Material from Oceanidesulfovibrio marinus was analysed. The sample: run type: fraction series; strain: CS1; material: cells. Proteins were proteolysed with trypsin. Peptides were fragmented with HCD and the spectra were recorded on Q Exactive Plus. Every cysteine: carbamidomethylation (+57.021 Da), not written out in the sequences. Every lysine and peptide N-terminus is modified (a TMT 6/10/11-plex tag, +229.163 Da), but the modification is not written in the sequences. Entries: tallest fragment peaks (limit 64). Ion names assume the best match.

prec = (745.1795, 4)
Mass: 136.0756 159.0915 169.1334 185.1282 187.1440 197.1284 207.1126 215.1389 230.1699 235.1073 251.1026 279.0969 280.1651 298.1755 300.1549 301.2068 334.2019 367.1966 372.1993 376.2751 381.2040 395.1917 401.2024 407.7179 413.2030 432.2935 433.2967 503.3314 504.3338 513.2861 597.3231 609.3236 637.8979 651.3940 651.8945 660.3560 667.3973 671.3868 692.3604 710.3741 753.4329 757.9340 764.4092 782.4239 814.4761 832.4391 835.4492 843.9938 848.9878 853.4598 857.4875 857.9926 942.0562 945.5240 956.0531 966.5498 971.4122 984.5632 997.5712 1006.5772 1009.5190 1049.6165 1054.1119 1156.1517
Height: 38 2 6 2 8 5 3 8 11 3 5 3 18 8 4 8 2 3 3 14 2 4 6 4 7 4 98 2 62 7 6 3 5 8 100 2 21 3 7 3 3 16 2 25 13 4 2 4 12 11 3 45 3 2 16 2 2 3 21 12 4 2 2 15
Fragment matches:
ion	m/z
y1	376.2751
y2	433.2967
y3	504.3338
y4	667.3973
y4^2+	334.2019
y5	782.4239
y6	853.4598
y7	966.5498
b1	301.2068
b3	513.2861
b4	660.3560
b6	832.4391
b7	945.5240
b8^2+	651.8945
b10^2+	757.9340
b11^2+	814.4761
b12^2+	857.9926
b14^2+	956.0531
b15^2+	1006.5772
b18^2+	1156.1517
y5-H2O	764.4092
y6-H2O	835.4492
b12-H2O^2+	848.9878
b15-H2O^2+	997.5712
b16-H2O^2+	1054.1119
internal-PV-CO	169.1334
internal-AL	185.1282
internal-TL-CO	187.1440
internal-PV	197.1284
internal-YA-CO	207.1126
internal-TL	215.1389
internal-YA	235.1073
internal-DY-CO	251.1026
internal-DY	279.0969
internal-LSP-H2O	280.1651
internal-LSP	298.1755
internal-LAD	300.1549
internal-TLAD	401.2024
internal-PDLS	413.2030
internal-PVTLAD	597.3231
internal-PDLSPV	609.3236
immonium Y	136.0756
whole tag	230.1699
Hits:
  APDFTALKPDLSPVTLADYAGK: confident
PTMs: only the fixed ones | Chemical formula: C129[13C]12H224N27[15N]3O39 | Monoisotopic mass: 2976.6781 Da | Matched intensity: 90% | Residues whose order the peaks leave open: P2-D3, T5-A6, P9-D10, P13-V14